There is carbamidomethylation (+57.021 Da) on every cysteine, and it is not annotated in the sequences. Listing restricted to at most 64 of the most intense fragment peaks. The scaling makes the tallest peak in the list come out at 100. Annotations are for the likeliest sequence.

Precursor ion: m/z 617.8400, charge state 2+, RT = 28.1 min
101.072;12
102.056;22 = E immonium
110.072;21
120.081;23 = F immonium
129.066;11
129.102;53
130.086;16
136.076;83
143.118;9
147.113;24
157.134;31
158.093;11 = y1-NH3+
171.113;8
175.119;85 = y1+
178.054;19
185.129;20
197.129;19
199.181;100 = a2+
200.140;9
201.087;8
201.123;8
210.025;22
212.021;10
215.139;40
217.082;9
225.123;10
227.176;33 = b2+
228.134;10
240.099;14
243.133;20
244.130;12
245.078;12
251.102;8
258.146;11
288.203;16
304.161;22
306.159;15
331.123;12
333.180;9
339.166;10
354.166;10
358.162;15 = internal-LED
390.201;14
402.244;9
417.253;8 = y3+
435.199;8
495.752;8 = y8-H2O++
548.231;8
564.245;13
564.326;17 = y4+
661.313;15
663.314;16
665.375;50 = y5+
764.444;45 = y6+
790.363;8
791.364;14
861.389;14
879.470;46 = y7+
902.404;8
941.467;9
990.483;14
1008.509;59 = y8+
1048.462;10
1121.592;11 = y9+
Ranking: {"LLEDVTFNKR": 0.90}
Mods: none
Formula: C55H91N15O17
Monoisotopic mass: 1233.6717 Da
Bonds covered: 8 of 9
Species: Homo sapiens
Precursor neutral mass: 1233.665 Da
Order not fixed by the main ion series: N8-K9

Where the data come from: The sample was prepared from Homo sapiens. Experimental condition: material: ejaculated spermatozoa. Digestion protease: trypsin. Fragmentation method: HCD.